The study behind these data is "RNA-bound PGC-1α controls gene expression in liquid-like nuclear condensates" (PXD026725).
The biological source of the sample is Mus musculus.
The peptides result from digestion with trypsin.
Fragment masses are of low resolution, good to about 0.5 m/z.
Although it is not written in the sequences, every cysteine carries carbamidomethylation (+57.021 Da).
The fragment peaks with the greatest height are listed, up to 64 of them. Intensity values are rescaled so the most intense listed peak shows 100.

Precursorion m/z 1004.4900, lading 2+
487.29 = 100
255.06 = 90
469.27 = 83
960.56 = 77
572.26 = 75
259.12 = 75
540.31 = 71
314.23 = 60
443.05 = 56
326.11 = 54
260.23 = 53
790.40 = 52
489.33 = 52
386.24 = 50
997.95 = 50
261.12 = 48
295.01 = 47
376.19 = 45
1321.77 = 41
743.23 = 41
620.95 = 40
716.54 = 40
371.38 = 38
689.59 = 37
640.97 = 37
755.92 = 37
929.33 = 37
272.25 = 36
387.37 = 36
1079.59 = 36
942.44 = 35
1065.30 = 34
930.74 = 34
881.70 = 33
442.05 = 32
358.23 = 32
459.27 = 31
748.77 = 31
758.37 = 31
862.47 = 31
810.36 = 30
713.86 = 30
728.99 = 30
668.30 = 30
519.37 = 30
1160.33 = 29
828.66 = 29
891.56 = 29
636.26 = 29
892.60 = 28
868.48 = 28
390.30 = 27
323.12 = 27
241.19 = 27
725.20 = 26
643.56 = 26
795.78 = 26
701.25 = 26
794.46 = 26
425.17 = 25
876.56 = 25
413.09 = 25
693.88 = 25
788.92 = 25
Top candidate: (ac)-TEITAEGNASTTTTVIDNK [0.99]
Mods: acetylation on the N-terminus; Chemical formula: C82H138N22O36; Theoretical neutral mass: 2006.9644 Da; Mass error: +0.5 ppm; Share of listed intensity explained: 30%; Bonds covered: 10 of 18; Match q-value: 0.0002; Organism: Mus musculus; Order taken from the database: T1-E2, A5-E6, G7-A9, S10-T11, T14-V15, D17-K19
Labelled peaks:
487.29 = 100 "b4"
255.06 = 90 "b2-H2O"
469.27 = 83 "b4-H2O"
960.56 = 77 "n/a"
572.26 = 75 "n/a"
259.12 = 75 "n/a"
540.31 = 71 "b5-H2O or y10²⁺"
314.23 = 60 "n/a"
443.05 = 56 "n/a"
326.11 = 54 "n/a"
260.23 = 53 "n/a"
790.40 = 52 "y7"
489.33 = 52 "y4"
386.24 = 50 "b3"
997.95 = 50 "n/a"
261.12 = 48 "n/a"
295.01 = 47 "n/a"
376.19 = 45 "y3"
1321.77 = 41 "y13"
743.23 = 41 "n/a"
620.95 = 40 "n/a"
716.54 = 40 "n/a"
371.38 = 38 "n/a"
689.59 = 37 "y6"
640.97 = 37 "n/a"
755.92 = 37 "n/a"
929.33 = 37 "b9"
272.25 = 36 "n/a"
387.37 = 36 "n/a"
1079.59 = 36 "y10"
942.44 = 35 "n/a"
1065.30 = 34 "n/a"
930.74 = 34 "n/a"
881.70 = 33 "n/a"
442.05 = 32 "n/a"
358.23 = 32 "a3"
459.27 = 31 "n/a"
748.77 = 31 "n/a"
758.37 = 31 "n/a"
862.47 = 31 "n/a"
810.36 = 30 "n/a"
713.86 = 30 "n/a"
728.99 = 30 "n/a"
668.30 = 30 "n/a"
519.37 = 30 "n/a"
1160.33 = 29 "n/a"
828.66 = 29 "n/a"
891.56 = 29 "y8"
636.26 = 29 "n/a"
892.60 = 28 "n/a"
868.48 = 28 "y17²⁺"
390.30 = 27 "n/a"
323.12 = 27 "n/a"
241.19 = 27 "n/a"
725.20 = 26 "n/a"
643.56 = 26 "n/a"
795.78 = 26 "n/a"
701.25 = 26 "n/a"
794.46 = 26 "n/a"
425.17 = 25 "n/a"
876.56 = 25 "n/a"
413.09 = 25 "n/a"
693.88 = 25 "n/a"
788.92 = 25 "n/a"